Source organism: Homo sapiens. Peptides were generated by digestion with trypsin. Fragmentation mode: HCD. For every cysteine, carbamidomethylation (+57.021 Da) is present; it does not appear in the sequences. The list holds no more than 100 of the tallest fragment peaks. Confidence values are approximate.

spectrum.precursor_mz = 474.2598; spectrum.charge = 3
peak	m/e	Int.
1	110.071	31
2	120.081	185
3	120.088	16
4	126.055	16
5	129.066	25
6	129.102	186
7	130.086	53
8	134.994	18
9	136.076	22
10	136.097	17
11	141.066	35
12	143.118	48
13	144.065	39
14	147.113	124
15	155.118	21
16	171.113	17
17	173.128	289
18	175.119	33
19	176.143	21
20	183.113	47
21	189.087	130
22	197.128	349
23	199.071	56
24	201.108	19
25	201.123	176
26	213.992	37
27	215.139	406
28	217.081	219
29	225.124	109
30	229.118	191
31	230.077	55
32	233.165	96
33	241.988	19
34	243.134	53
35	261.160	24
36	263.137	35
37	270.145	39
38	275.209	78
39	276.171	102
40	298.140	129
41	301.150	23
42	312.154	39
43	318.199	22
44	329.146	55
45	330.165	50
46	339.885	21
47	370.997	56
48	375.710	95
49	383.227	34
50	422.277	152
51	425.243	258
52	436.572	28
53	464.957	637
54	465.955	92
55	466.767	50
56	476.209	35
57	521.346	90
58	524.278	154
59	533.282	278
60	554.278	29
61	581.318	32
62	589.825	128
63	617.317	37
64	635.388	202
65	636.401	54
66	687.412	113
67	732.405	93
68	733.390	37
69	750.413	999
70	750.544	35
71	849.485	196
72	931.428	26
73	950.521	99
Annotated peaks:
m/z 120.081: imm F
m/z 129.102: y_1-H2O
m/z 130.086: y_1-NH3
m/z 147.113: y_1
m/z 173.128: int(TV-CO)
m/z 183.113: int(TV-H2O)
m/z 189.087: int(DT-CO)
m/z 199.071: int(DT-H2O)
m/z 201.123: int(TV)
m/z 215.139: a_2
m/z 217.081: int(DT)
m/z 225.124: b_2-H2O
m/z 229.118: int(LD)
m/z 230.077: int(N[+0.9840]N)
m/z 243.134: b_2
m/z 275.209: y_2
m/z 276.171: int(FK)
m/z 312.154: int(LDT-H2O)
m/z 318.199: y_5++
m/z 329.146: int(VN[+0.9840]N)
m/z 330.165: int(LDT)
m/z 375.710: y_6++
m/z 422.277: y_3
m/z 425.243: y_7++
m/z 466.767: y_8-H2O++
m/z 521.346: y_4
m/z 524.278: y_9-H2O++
m/z 533.282: y_9++
m/z 554.278: b_5-H2O
m/z 581.318: y_10-NH3++
m/z 589.825: y_10++
m/z 635.388: y_5
m/z 733.390: y_6-NH3
m/z 750.413: y_6
m/z 849.485: y_7
m/z 950.521: y_8
ID: ELLDTVN[+0.9840]NVFKK
Estimated confidence: 99%
Elemental formula: C64H105N15O21
Calculated monoisotopic mass: 1419.7609 Da
Cleavages seen: 10 of 11
Source protein: Programmed cell death protein 10 (PDCD10, Q9BUL8)
Position in protein: 140-151
Observed mass: 1419.758 Da
Order not fixed by the main ion series: E1-L2